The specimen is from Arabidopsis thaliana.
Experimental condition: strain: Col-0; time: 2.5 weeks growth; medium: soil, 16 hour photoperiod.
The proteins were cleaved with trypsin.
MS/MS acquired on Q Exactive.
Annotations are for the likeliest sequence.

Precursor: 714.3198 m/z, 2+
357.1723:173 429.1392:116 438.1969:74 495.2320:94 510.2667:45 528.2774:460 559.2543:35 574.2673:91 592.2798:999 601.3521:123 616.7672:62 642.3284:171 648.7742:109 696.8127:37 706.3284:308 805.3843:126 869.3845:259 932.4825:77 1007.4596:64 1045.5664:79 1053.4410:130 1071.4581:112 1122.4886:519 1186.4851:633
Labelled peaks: b3 at 357.17, y4 at 438.20, y5 at 495.23, y6-CH4SO at 528.28, b4 at 559.25, y6-H2O at 574.27, y6 at 592.28, y11-H2O²⁺ at 648.77, y7 at 706.33, y8-CH4SO at 805.38, y8 at 869.38, y9-CH4SO at 1007.46, y9-H2O at 1053.44, y9 at 1071.46, y10-CH4SO at 1122.49, y10 at 1186.49
Interpretation: LQDW[Oxidation]YNPGSM[Oxidation]GK (confidence 0.70); LQDW[Oxidation]YNP[Oxidation]GSMGK (confidence 0.20)